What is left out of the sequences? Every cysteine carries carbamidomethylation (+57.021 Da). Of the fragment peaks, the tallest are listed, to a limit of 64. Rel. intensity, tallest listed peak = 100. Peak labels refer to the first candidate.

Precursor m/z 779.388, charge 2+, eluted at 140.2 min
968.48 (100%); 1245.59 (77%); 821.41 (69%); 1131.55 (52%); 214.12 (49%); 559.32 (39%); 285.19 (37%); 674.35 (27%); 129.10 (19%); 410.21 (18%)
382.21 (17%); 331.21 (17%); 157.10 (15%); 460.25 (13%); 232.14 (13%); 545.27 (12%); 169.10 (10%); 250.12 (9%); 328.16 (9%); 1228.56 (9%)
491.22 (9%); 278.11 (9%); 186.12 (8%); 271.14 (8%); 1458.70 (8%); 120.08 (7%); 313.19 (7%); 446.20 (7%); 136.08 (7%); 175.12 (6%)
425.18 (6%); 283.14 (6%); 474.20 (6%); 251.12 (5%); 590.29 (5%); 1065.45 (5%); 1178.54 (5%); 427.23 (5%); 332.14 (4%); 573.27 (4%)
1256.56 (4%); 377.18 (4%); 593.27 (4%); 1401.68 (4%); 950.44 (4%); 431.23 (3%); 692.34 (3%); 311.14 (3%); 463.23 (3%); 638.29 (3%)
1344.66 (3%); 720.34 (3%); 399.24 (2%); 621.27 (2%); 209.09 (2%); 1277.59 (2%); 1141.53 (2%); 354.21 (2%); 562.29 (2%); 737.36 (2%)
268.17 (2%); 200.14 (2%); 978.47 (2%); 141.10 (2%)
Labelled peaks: 120.08 = immonium F; 129.10 = a2; 136.08 = immonium Y; 157.10 = b2; 175.12 = y1; 186.12 = a3; 214.12 = b3; 232.14 = y2; 250.12 = int NY-CO; 271.14 = int GVN; 278.11 = int NY; 283.14 = int YF-CO; 285.19 = a4; 311.14 = int YF; 313.19 = b4; 328.16 = int GGVN; 331.21 = y3; 377.18 = int VNY; 399.24 = a5; 410.21 = b5-NH3; 425.18 = int NYF; 427.23 = b5; 460.25 = y4; 559.32 = y5; 573.27 = b6-NH3; 590.29 = b6; 674.35 = y6; 692.34 = y12-H2O²⁺; 720.34 = b7-NH3; 737.36 = b7; 821.41 = y7; 968.48 = y8; 1131.55 = y9; 1228.56 = y10-NH3; 1245.59 = y10; 1344.66 = y11; 1401.68 = y12; 1458.70 = y13
Ranking:
1. VGGVNYFFDVEVGR: 99%
Mods: none
Formula: C72H104N18O21
Bonds covered: 13 of 13
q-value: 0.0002
From protein: Cystatin-SN (CST1, P01037)
Precursor neutral mass: 1556.761 Da
Order not shown by the fragments: none

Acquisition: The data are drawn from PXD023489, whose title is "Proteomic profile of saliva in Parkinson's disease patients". In terms of species, the sample is from Homo sapiens. Sample conditions: material: saliva. Protein digestion was performed with trypsin. Source instrument: Q Exactive.